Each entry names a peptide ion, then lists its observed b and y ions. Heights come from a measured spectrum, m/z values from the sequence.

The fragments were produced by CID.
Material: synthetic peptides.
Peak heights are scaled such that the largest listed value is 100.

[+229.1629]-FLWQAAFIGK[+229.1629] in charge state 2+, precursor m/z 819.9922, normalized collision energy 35
376.276 28 y1
377.239 73 b1
433.297 100 y2
490.323 92 b2
546.381 59 y3
676.402 66 b3
693.450 84 y4
764.487 78 y5
804.461 70 b4
835.524 75 y6
875.498 57 b5
946.535 83 b6
963.582 49 y7
1093.603 46 b7
1149.662 72 y8
1206.687 43 b8
1262.746 35 y9
1263.709 43 b9

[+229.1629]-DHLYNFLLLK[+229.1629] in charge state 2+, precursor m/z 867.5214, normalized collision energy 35
345.197 62 b1
376.276 95 y1
436.727 5 b5^2
482.256 56 b2
489.360 67 y2
510.261 15 b6^2
566.803 5 b7^2
595.340 62 b3
602.444 67 y3
623.345 5 b8^2
695.426 21 y9^2
715.528 54 y4
758.403 56 b4
872.446 13 b5
976.639 54 y6
1019.515 41 b6
1132.599 54 b7
1139.703 100 y7
1245.683 51 b8
1252.787 33 y8
1358.767 54 b9
1389.846 46 y9

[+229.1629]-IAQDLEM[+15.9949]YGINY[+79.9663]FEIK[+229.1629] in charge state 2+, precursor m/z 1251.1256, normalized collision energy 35
376.276 23 y1
414.291 9 b2
489.360 22 y2
542.350 18 b3
618.402 13 y3
657.377 100 b4
765.471 22 y4
770.461 26 b5
899.504 65 b6
922.941 1 y12^2
980.454 3 y13^2
1008.500 19 y5
1044.484 1 y14^2
1046.539 28 b7
1080.002 2 y15^2
1122.543 39 y6
1209.602 76 b8
1235.627 8 y7
1266.624 8 b9
1292.649 65 y8
1379.708 24 b10
1455.712 32 y9
1493.751 9 b11
1602.748 21 y10
1731.790 4 y11
1736.780 7 b12
1844.874 32 y12
1883.849 5 b13
1959.901 8 y13

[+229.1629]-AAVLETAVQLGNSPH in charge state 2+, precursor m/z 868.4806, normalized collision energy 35
253.130 6 y2
301.207 22 b1
372.244 47 b2
454.204 3 y4
471.313 72 b3
511.226 6 y5
512.265 3 y10^2
584.397 53 b4
624.310 6 y6
682.862 25 y13^2
713.440 100 b5
718.381 14 y14^2
752.369 14 y7
814.487 25 b6
851.437 28 y8
885.524 8 b7
922.474 8 y9
984.593 8 b8
1023.522 72 y10
1112.651 6 b9
1152.564 61 y11
1225.735 6 b10
1265.648 64 y12
1364.717 17 y13
1435.754 22 y14
1483.832 17 b13
1580.885 50 b14

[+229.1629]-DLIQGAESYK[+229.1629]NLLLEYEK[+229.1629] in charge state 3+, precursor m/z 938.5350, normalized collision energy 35
345.197 36 b1
376.276 32 y1
458.281 45 b2
505.318 17 y2
571.365 41 b3
625.863 1 y8^2
668.382 51 y3
699.424 33 b4
756.445 15 b5
782.443 37 b10^2
797.424 48 y4
804.492 19 y9^2
827.482 22 b6
839.464 100 b11^2
886.024 24 y10^2
896.006 96 b12^2
910.508 82 y5
952.548 48 b13^2
956.525 27 b7
994.061 16 y12^2
1009.090 61 b14^2
1023.592 42 y6
1029.580 12 y13^2
1043.557 10 b8
1058.091 69 y14^2
1073.612 79 b15^2
1122.120 54 y15^2
1136.676 16 y7
1155.143 24 b16^2
1178.662 37 y16^2
1206.620 6 b9
1219.665 39 b17^2
1235.204 29 y17^2
1250.719 19 y8
1563.878 2 b10
1607.977 3 y9
1791.005 1 b12
1904.089 1 b13

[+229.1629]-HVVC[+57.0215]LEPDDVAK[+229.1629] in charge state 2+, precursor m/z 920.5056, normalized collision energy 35
367.229 26 b1
376.276 16 y1
447.313 12 y2
466.298 38 b2
546.381 42 y3
565.366 29 b3
661.408 47 y4
697.353 4 b10^2
725.397 19 b4
776.435 4 y5
838.481 26 b5
873.488 100 y6
967.523 78 b6
1002.531 23 y7
1064.576 1 b7
1115.615 18 y8
1179.603 30 b8
1275.645 35 y9
1294.630 36 b9
1374.714 41 y10
1393.698 7 b10
1464.735 8 b11
1473.782 19 y11

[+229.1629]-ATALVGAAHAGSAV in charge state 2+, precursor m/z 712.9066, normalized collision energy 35
301.207 3 b1
402.255 3 b2
404.214 3 y5
473.292 7 b3
511.303 100 b9^2
512.283 5 y12^2
541.273 22 y6
546.822 95 b10^2
575.333 83 b11^2
586.376 20 b4
612.310 10 y7
618.849 73 b12^2
654.367 55 b13^2
683.347 3 y8
685.445 30 b5
740.369 12 y9
742.466 15 b6
813.503 33 b7
839.437 7 y10
884.540 95 b8
952.521 3 y11
1021.599 15 b9
1023.558 3 y12
1124.606 3 y13

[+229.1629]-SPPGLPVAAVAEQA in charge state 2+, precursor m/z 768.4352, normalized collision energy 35
317.202 91 b1
347.156 12 y3
418.193 24 y4
511.308 18 b3
517.262 21 y5
568.329 6 b4
588.299 12 y6
659.336 100 y7
681.413 85 b5
855.457 44 y9
877.534 44 b7
948.572 35 b8
1019.609 50 b9
1118.677 82 b10
1189.714 47 b11
1219.668 91 y13
1318.757 38 b12